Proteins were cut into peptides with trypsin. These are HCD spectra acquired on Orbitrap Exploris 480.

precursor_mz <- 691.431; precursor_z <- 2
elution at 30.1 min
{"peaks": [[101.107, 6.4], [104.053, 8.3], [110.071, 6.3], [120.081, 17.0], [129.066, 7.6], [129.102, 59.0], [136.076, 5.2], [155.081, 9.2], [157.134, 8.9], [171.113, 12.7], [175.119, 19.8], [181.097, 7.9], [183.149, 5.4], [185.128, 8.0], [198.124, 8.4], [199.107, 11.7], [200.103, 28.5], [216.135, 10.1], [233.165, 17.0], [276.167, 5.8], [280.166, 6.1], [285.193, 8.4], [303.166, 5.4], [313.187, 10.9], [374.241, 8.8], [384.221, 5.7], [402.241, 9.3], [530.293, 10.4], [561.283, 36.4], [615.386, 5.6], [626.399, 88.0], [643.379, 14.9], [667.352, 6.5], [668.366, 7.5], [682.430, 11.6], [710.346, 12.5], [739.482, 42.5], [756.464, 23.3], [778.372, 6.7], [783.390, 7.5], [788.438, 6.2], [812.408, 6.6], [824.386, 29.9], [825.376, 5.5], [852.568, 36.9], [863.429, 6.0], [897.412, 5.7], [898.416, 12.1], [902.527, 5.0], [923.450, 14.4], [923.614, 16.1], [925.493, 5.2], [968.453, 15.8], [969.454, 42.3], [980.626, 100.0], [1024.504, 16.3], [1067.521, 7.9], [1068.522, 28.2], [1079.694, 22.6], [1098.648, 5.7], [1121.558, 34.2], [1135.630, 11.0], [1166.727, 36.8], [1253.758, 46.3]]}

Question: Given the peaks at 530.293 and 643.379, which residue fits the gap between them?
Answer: Measured gap 113.086 versus residue mass 113.084: a match to leucine or isoleucine (L/I).

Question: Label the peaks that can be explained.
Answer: y1 (175.12), y6 (626.40), y7 (739.48), y8 (852.57), y10 (980.63), y11 (1079.69), y12 (1166.73), y13 (1253.76), b2 (216.14), b3 (303.17), b6 (530.29), b7 (643.38), b8 (756.46), b2-H2O (198.12), b2-NH3 (199.11), b4-H2O (384.22), b7-H2O++ (313.19), a1 (101.11), a7 (615.39), parent-H2O++ (682.43), int. PG (155.08), int. AL-CO (157.13), int. GI (171.11), int. AL (185.13)

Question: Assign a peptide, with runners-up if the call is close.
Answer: {"KSSVGALLPGIAIR": "99%"}
Probable co-eluting peptide: GAALVADDMVYVR (2+), giving b2 (129.07), b3 (200.10), y7 (897.41), y8 (968.45), y9 (1067.52)